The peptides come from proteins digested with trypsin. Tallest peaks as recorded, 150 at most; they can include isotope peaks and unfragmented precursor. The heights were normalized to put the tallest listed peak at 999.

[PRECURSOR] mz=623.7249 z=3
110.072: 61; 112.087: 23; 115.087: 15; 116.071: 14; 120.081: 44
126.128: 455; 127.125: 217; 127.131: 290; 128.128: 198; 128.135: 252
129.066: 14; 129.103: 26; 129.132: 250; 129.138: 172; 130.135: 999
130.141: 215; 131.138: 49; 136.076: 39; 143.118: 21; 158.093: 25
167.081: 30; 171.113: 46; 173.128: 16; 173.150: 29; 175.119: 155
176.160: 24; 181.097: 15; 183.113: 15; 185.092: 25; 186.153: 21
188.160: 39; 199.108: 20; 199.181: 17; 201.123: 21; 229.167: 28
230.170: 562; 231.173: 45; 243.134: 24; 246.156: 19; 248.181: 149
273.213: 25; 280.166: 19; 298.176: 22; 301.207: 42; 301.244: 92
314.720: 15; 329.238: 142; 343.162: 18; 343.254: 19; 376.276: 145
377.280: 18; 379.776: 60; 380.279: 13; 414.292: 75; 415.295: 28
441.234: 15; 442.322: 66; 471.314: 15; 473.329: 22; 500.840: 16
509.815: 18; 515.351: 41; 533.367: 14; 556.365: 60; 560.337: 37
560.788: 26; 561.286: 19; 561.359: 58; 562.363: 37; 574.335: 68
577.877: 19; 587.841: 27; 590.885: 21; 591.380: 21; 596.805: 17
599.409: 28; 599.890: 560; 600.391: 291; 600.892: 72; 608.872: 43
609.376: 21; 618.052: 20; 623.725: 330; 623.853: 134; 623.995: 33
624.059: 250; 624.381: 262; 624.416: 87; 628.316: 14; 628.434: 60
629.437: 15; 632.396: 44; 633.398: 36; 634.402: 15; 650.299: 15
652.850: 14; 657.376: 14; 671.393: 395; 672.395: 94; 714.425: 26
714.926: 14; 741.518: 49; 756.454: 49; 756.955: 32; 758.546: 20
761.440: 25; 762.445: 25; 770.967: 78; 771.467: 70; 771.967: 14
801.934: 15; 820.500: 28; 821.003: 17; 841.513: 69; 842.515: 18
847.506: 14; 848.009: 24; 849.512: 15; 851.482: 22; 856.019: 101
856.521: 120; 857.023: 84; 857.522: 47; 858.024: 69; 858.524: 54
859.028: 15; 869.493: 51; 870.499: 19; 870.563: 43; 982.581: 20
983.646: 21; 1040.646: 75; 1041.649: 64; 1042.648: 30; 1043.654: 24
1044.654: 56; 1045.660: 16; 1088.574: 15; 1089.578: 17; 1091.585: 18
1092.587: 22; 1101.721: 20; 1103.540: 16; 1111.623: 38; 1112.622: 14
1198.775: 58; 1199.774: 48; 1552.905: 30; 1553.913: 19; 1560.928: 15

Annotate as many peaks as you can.
Imm-R-NH3 112.087; reporter ion 126.128; reporter ion 127.125; reporter ion 127.131; reporter ion 128.128; reporter ion 128.135; reporter ion 129.132; reporter ion 129.138; reporter ion 130.135; reporter ion 130.141; reporter ion 131.138; int(PT-CO) 171.113; int(PT-H2O) 181.097; int(PT) 199.108; tag ion 230.170; tag ion iso1 231.173; int(LE) 243.134; a1+ 301.244; y3-NH3++ 314.720; b1+ 329.238; int(LND) 343.162; y1+ 376.276; y1+ iso1 377.280; y4++ 379.776; y4++ iso1 380.279; int(PTLE) 441.234; b2+ 442.322; y6++ 500.840; y2-NH3+ 515.351; b3+ 556.365; y8-H2O++ 590.885; y8-NH3++ 591.380; y8++ 599.890; y8++ iso1 600.391; y8++ iso2 600.892; precursor-NH3+++ 618.052; precursor+++ 623.725; precursor+++ iso1 624.059; y3-NH3+ 628.434; y3-NH3+ iso1 629.437; b4+ 671.393; b4+ iso1 672.395; y10++ 714.425; y10++ iso1 714.926; y4-NH3+ 741.518; y4+ 758.546; y11++ 770.967; y11++ iso1 771.467; y11++ iso2 771.967; b6-H2O+ 851.482; b6+ 869.493; b6+ iso1 870.499; y5-NH3+ 870.563; b7+ 982.581; y6-NH3+ 983.646; y7+ 1101.721; b8+ 1111.623; b8+ iso1 1112.622; y8+ 1198.775; y8+ iso1 1199.774

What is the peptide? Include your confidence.
[+229.1629]-VLNDPTLELLRK[+229.1629]
Conf.: high